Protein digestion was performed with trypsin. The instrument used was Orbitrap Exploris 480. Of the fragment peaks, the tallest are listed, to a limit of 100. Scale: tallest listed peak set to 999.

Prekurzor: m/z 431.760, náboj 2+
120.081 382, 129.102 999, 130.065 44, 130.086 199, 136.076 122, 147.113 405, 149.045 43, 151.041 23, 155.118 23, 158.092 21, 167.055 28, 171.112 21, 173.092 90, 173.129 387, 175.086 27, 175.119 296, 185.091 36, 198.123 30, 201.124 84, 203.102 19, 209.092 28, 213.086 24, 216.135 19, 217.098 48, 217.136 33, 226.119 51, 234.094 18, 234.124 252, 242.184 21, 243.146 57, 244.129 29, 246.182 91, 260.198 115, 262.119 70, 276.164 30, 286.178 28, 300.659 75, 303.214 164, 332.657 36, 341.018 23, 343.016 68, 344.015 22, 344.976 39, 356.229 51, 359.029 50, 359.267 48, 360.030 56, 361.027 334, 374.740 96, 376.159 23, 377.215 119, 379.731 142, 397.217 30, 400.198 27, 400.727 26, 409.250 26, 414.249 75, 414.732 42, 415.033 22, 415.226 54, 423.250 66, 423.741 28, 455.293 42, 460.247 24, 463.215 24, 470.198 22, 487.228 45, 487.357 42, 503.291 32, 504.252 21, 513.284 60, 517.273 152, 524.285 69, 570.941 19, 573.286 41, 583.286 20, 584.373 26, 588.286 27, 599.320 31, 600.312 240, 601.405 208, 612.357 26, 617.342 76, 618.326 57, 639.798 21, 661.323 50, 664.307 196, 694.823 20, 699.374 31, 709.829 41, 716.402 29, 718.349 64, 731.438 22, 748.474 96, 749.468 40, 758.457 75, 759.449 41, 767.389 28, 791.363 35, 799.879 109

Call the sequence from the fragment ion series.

The precursor at m/z 431.760, charge 2+, has a neutral mass of 861.505 Da.

y fragments, read from the C-terminus, starting with one water and one proton (19.018):
y1 147.113: +128.095 = K
y2 246.182: +99.069 = V
y3 359.267: +113.085 = L/I
y4 487.357: +128.090 = K
y5 601.405: +114.048 = N
y6 748.474: +147.069 = F
Delta (MH+ - last y): 114.04 = N

Series: b; read from: N-terminus; start: a proton (1.007):
b2 262.119: +261.112 = a gap, perhaps F + N
b3 376.159: +114.040 = N
b4 504.252: +128.093 = K
b5 617.342: +113.090 = L/I
b6 716.402: +99.060 = V
MH+ - H2O - last b ion: 128.10 = K

The matched peptide reads NFNKLVK and has a calculated mass of 861.507 Da. The ladders do not distinguish L from I.

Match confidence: 99%
Peak annotations: 129.102 [y(1)-H2O], 147.113 [y(1)], 120.081 [imm(F)], 234.124 [a(2)], 600.312 [b(5)-NH3], 601.405 [y(5)], 130.086 [y(1)-NH3], 748.474 [y(6)], 374.740 [y(6)++], 246.182 [y(2)], 617.342 [b(5)], 300.659 [b(5)-NH3++], 262.119 [b(2)], 423.250 [prec-NH3++], 356.229 [internal-NKL], 359.267 [y(3)], 487.228 [b(4)-NH3], 487.357 [y(4)], 716.402 [b(6)], 584.373 [y(5)-NH3], 376.159 [b(3)], 731.438 [y(6)-NH3], 504.252 [b(4)]